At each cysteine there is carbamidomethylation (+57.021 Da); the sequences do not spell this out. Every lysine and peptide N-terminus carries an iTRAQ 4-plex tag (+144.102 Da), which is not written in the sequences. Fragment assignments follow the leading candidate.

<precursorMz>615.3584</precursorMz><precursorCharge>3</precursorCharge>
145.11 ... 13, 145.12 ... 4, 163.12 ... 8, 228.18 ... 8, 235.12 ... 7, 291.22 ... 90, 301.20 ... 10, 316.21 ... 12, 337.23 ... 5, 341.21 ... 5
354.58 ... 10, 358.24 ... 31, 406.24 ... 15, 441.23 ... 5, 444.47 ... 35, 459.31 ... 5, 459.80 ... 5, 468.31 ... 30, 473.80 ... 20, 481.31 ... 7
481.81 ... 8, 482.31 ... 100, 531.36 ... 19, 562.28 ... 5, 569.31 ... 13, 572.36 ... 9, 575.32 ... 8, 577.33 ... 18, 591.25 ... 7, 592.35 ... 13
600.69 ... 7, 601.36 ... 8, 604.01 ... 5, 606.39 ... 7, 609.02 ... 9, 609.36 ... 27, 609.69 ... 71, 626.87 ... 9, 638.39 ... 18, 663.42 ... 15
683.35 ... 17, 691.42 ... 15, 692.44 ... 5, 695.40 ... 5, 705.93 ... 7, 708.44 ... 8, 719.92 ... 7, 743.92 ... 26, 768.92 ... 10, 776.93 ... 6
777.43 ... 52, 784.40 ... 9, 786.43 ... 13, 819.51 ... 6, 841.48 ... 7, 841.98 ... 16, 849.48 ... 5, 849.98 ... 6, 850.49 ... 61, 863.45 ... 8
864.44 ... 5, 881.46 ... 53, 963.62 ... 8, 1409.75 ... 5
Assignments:
235.12	internal PH
291.22	y1
341.21	b2-17
358.24	b2
406.24	y2
441.23	y6^2
473.80	b6-17^2
482.31	b6^2
569.31	y3
572.36	b8-18^2
575.32	b4-17
577.33	y7^2
591.25	internal PTNYD
592.35	b4
606.39	internal PHVK
609.36	parent-18^3
609.69	parent-17^3
626.87	y8^2
638.39	b9^2
663.42	a5
683.35	y4
691.42	b5
695.40	y9^2
719.92	b10^2
743.92	y10^2
768.92	b11-17^2
777.43	b11^2
784.40	y5
863.45	y6-18
881.46	y6
963.62	b6
Suggested sequence: GRPHVKPTNYDK
Confidence in the match: 0.90
Modifications: only the fixed ones; Chemical formula: C74[13C]9H134N23[15N]3O21; Mass error: +5.6 ppm; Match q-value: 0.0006; Protein: tRNA-dihydrouridine(47) synthase [NAD(P)(+)]-like (DUS3L, Q96G46); Position in protein: 109-120; Order taken from the database: G1-R2

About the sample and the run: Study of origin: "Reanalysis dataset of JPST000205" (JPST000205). The sample is from Homo sapiens. Sample details: strain: HCT116; material: cells; health: colorectal cancer; itraq mix: metastatic clone (116, 117) vs non-metastatic parent clone (114, 115). Proteins were subjected to digestion with trypsin. Spectra were acquired on LTQ Orbitrap Velos.